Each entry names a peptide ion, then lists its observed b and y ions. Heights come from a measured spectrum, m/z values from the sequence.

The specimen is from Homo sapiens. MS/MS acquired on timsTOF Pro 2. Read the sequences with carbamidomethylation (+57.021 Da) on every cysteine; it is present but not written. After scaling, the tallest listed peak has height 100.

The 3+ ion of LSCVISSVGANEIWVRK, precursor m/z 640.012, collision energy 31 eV
<pre>
[1258.6902,29] = y11
[1072.5898,46] = y9
[1015.5684,9] = y8
[944.5312,32] = y7
[903.4604,43] = b9
[902.9724,42] = y16++
[859.4564,52] = y15++
[846.4390,4] = b8
[779.4410,53] = y14++
[729.9068,100] = y13++
[701.4457,42] = y5
[673.3647,18] = y12++
[660.3385,21] = b6
[588.3616,38] = y4
[586.3328,54] = y10++
[536.7985,65] = y9++
</pre>

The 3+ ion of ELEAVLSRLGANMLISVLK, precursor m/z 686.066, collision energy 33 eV
<pre>
[917.5488,56] = y8
[907.5320,52] = y17++
[899.0005,88] = b17++
[843.0107,59] = y16++
[807.4922,100] = y15++
[757.9580,66] = y14++
[701.4160,95] = y13++
[542.2820,75] = b5
[243.1339,65] = b2
</pre>

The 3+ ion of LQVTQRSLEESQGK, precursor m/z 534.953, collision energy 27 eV
<pre>
[813.4577,14] = b7
[745.3839,30] = y13++
[681.3546,100] = y12++
[677.3101,18] = y6
[631.8204,73] = y11++
[442.2660,12] = b4
[419.2249,38] = y4
[363.7165,51] = b6++
</pre>

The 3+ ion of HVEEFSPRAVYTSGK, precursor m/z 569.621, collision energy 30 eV
<pre>
[1341.6797,9] = y12
[1212.6372,11] = y11
[1152.5796,10] = b10
[1065.5687,14] = y10
[1053.5112,13] = b9
[978.5367,12] = y9
[881.4839,18] = y8
[785.3990,89] = y14++
[780.8757,52] = b14++
[752.3650,44] = b13++
[735.8648,100] = y13++
[729.3203,10] = b6
[725.3828,13] = y7
[708.8489,31] = b12++
[671.3435,23] = y12++
[658.3251,56] = b11++
[654.3457,16] = y6
[642.2882,20] = b5
[606.8222,16] = y11++
[576.7935,34] = b10++
[555.2773,12] = y5
[533.2880,31] = y10++
[527.2593,32] = b9++
[495.2198,38] = b4
[491.7407,17] = b8++
[489.7720,36] = y9++
[441.2456,15] = y8++
[392.2140,13] = y4
[366.1772,10] = b3
[365.1638,28] = b6++
[291.1663,25] = y3
[237.1346,8] = b2
</pre>

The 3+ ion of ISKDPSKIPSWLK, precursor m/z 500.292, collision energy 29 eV
<pre>
[1239.6732,37] = b11
[1170.6517,15] = y10
[1055.6248,47] = y9
[958.5720,24] = y8
[871.5400,21] = y7
[869.5091,24] = b8
[756.4250,28] = b7
[743.4450,17] = y6
[693.3930,24] = y12++
[676.8823,41] = b12++
[630.3610,100] = y5
[585.8295,33] = y10++
[541.2980,38] = b5
[533.3082,8] = y4
[528.3160,52] = y9++
[446.2762,51] = y3
[444.2453,43] = b4
[435.2582,52] = b8++
[329.2183,31] = b3
[315.6841,75] = y5++
[260.1969,41] = y2
</pre>

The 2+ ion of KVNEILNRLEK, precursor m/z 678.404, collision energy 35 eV
<pre>
[1227.7056,64] = y10
[1209.6949,72] = b10
[1128.6372,16] = y9
[1080.6523,58] = b9
[1014.5942,94] = y8
[967.5684,22] = b8
[885.5516,35] = y7
[772.4676,60] = y6
[697.4243,51] = b6
[659.3835,57] = y5
[584.3402,80] = b5
[545.3406,76] = y4
[471.2562,79] = b4
[389.2395,80] = y3
[228.1707,100] = b2
</pre>